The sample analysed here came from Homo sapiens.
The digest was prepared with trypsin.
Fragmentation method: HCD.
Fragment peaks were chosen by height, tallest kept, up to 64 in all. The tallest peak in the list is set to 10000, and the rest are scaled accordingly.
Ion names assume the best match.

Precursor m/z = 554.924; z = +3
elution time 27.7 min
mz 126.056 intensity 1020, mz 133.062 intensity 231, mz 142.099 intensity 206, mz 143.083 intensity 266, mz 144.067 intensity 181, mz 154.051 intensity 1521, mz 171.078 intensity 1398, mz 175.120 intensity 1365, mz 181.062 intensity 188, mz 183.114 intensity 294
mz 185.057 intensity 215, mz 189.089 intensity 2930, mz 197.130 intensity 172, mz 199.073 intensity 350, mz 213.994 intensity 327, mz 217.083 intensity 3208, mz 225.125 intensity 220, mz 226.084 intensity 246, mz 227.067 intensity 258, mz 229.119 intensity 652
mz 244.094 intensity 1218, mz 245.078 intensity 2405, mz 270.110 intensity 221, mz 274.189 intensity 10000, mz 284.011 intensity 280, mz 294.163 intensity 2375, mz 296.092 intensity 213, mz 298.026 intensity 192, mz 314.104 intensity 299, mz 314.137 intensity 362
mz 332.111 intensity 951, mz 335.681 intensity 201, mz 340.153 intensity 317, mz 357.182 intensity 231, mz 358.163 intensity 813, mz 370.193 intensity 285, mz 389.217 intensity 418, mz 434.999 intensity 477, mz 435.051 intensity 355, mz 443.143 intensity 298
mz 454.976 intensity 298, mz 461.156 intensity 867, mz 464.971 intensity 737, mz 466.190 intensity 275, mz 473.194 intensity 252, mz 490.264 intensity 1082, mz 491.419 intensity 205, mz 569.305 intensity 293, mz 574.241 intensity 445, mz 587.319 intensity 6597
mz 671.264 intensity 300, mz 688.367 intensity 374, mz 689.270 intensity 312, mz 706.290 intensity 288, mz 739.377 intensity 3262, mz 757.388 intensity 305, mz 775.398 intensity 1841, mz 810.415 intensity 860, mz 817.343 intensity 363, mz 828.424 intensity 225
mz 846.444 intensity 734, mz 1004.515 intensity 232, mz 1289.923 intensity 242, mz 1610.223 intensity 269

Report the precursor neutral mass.
Take the m/z, subtract 1.00728, multiply what remains by 3, and you get 1661.750 Da.

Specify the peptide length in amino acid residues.
It has 15 residues.

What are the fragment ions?
175.120 y1 | 274.189 y2 | 389.217 y3 | 490.264 y4 | 587.319 y5 | 294.163 y5^2+ | 688.367 y6 | 775.398 y7 | 846.444 y8 | 217.083 b2 | 332.111 b3 | 461.156 b4 | 574.241 b5 | 689.270 b6 | 569.305 y5-18 | 335.681 y6-18^2+ | 757.388 y7-18 | 828.424 y8-18 | 199.073 b2-18 | 314.104 b3-18 | 443.143 b4-18 | 189.089 a2 | 227.067 int. ED-18 | 229.119 int. LD | 244.094 int. DQ | 245.078 int. ED | 314.137 int. PTD | 340.153 int. DEL-18 | 357.182 int. LDQ | 358.163 int. DEL | 473.194 int. DELD

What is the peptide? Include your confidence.
SEDELDQASTPTDVR (99%)

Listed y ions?
y1, y2, y3, y4, y5, y6, y7 and y8.

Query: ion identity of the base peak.
The peak at m/z 274.189 is assigned to y2, which represents the last 2 residues (VR), charge 1+.

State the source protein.
G1/S-specific cyclin-D2 (CCND2, P30279), residues 271 to 285.

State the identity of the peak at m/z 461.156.
For m/z 461.156, the assignment is b4: the first 4 residues (SEDE), charge 1+.